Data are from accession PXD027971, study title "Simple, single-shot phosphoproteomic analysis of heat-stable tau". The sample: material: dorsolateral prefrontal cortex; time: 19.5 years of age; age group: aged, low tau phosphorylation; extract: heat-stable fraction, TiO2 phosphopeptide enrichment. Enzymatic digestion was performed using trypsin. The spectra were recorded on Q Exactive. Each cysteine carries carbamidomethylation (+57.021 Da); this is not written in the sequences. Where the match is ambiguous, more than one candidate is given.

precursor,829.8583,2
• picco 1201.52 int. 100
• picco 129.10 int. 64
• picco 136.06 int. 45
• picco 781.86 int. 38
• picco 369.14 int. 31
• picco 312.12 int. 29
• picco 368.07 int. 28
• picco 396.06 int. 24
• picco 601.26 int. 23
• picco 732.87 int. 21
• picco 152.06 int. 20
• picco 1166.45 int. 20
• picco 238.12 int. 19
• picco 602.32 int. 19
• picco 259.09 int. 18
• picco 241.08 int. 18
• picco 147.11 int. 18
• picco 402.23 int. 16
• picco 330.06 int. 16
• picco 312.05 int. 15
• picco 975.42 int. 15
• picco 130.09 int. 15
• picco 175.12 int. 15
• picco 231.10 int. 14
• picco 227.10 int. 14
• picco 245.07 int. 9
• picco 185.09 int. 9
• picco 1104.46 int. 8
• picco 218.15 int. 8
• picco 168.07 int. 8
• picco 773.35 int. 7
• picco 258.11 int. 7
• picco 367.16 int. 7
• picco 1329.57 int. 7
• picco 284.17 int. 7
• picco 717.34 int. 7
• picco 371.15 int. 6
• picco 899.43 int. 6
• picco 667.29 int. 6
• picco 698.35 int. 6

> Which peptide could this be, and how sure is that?
EEAGAPEEEDAQ[Deamidated]GPTK [0.98]

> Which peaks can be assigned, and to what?
147.11 -> y1 +K, 402.23 -> y4 +GPT, 602.32 -> y6 +AQ[Deamidated], 717.34 -> y7 +D, 975.42 -> y9 +EE, 1104.46 -> y10 +E, 1201.52 -> y11 +P, 601.26 -> y11(2+), 1329.57 -> y13 +GA, 259.09 -> b2 +EE, 129.10 -> y1-18, 130.09 -> y1-17, 241.08 -> b2-18, 312.12 -> b3-18, 369.14 -> b4-18, 231.10 -> a2, 227.10 -> internal PE, 245.07 -> internal ED, 258.11 -> internal EAG

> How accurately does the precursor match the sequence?
m/z calculated: 829.8550. Resulting error: +3.9 ppm.